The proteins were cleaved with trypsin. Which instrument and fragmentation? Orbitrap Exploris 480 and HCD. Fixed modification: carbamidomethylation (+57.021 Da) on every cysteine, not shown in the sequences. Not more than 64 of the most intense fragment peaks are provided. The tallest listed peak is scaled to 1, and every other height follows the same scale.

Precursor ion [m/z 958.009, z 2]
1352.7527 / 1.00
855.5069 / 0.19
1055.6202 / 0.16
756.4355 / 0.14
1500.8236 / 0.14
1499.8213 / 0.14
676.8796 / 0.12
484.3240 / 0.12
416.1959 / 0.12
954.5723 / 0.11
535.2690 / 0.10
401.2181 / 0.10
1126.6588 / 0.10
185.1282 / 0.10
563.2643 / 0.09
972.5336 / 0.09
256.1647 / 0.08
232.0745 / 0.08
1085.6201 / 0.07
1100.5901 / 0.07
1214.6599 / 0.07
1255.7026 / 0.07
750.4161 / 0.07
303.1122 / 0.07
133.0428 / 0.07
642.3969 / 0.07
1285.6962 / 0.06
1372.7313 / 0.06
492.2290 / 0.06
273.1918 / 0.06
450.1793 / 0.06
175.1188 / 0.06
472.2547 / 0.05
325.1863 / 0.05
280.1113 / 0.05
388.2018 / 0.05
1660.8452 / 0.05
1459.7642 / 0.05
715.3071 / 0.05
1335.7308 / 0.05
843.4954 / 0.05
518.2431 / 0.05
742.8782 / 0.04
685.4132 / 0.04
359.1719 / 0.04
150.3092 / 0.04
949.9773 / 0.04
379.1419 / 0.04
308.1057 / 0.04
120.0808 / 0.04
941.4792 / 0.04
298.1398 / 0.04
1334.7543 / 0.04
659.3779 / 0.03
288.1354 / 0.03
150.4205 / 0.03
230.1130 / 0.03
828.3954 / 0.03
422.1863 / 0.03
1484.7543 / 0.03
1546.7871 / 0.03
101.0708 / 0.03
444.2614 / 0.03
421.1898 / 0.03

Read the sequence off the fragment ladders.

A neutral mass of 1914.003 Da follows from the precursor at m/z 958.009 with charge 2+.

y series, read from the C-terminus, starting from water plus a proton (19.018):
y1 175.1188: +156.1010 = R
y? 484.3240: +309.2052 = an unresolved gap
y? 642.3969: +158.0729 = a gap that fits A + S, or G + T (order open)
y? 756.4355: +114.0386 = N
y? 855.5069: +99.0714 = V
y? 954.5723: +99.0654 = V
y? 1055.6202: +101.0479 = T
y? 1126.6588: +71.0386 = A
y? 1255.7026: +129.0438 = E
y? 1352.7527: +97.0501 = P
y? 1499.8213: +147.0686 = F
MH+ exceeds the last y ion by 415.19, corresponding to an unresolved gap

b series | from N-terminus | start H+ (1.007):
b2 185.1282: +184.1209 = a gap that fits A + L/I (order open)
b3 256.1647: +71.0365 = A
b4 416.1959: +160.0312 = C(+57.02)
b5 563.2643: +147.0684 = F

So far the sequence reads {184.1209}ACFPEATVVN{158.0729}{309.2052}R, with masses in place of the unread parts.

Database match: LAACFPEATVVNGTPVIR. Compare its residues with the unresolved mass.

Gap 184.1209 -> LA (184.121)
Gap 158.0729 -> GT (158.069)
Gap 309.2052 -> PVI (309.205)
The whole peptide comes to 1914.003 Da, against 1914.003 measured.

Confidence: near certain
Annotation: 1352.75 y13, 855.51 y8, 1055.62 y10, 756.44 y7, 1500.82 y14 M+1, 1499.82 y14, 676.88 y13²⁺, 484.32 y4, 416.20 b4, 954.57 y9, 535.27 a5, 1126.66 y11, 185.13 b2, 563.26 b5, 256.16 b3, 232.07 internal AC, 1255.70 y12, 750.42 y14²⁺, 303.11 internal AAC, 133.04 Imm-C(cam), 642.40 y6, 450.18 internal AACF, 175.12 y1, 280.11 internal CF-CO, 388.20 a4, 1335.73 y13-NH3, 379.14 internal ACF, 308.11 internal CF, 120.08 Imm-F, 298.14 internal PEA
Probable second peptide in the scan: AGQGGSSSAEIEALQAALEK (2+, m/z 958.98): 843.50 y8, 972.53 y9, 1085.62 y10, 1214.66 y11, 1285.70 y12, 1372.73 y13, 1459.76 y14, 1546.79 y15, 1660.85 y17